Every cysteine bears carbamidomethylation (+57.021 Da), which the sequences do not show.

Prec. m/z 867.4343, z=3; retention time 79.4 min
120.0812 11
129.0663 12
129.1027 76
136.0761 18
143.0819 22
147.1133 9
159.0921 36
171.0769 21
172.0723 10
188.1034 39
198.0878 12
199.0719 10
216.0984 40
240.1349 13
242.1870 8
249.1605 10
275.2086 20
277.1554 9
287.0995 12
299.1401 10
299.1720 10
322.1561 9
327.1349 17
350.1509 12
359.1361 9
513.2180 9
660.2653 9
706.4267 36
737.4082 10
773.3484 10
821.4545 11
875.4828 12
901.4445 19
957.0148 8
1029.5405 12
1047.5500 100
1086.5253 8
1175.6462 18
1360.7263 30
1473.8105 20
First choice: NTNGDWYYILGQKPEDGGGFLKK
Assignment confidence: almost certain
Elemental formula: C119H174N30O36
Bonds covered: 11 of 22
Order not shown by the fragments: N1-T2, N3-W6, Y8-I9, G11-Q12, P14-E15, G17-L21
Labelled peaks: immonium F at 120.0812, y1-H2O at 129.1027, immonium Y at 136.0761, y1 at 147.1133, immonium W at 159.0921, int NG at 172.0723, a2 at 188.1034, b2-H2O at 198.0878, b2-NH3 at 199.0719, b2 at 216.0984, int LK at 242.1870, int YI-CO at 249.1605, y2 at 275.2086, int YI at 277.1554, int NGD at 287.0995, int YY-CO at 299.1401, int LGQ at 299.1720, int WY-CO at 322.1561, int YY at 327.1349, int WY at 350.1509, int GDW at 359.1361, int WYY at 513.2180, y7 at 706.4267, y14^2 at 737.4082, y8 at 821.4545, y16^2 at 875.4828, y17^2 at 957.0148, y10-H2O at 1029.5405, y10 at 1047.5500, y11 at 1175.6462, y13 at 1360.7263, y14 at 1473.8105

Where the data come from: The proteins underwent trypsin digestion. Acquired on Orbitrap Fusion Lumos with HCD.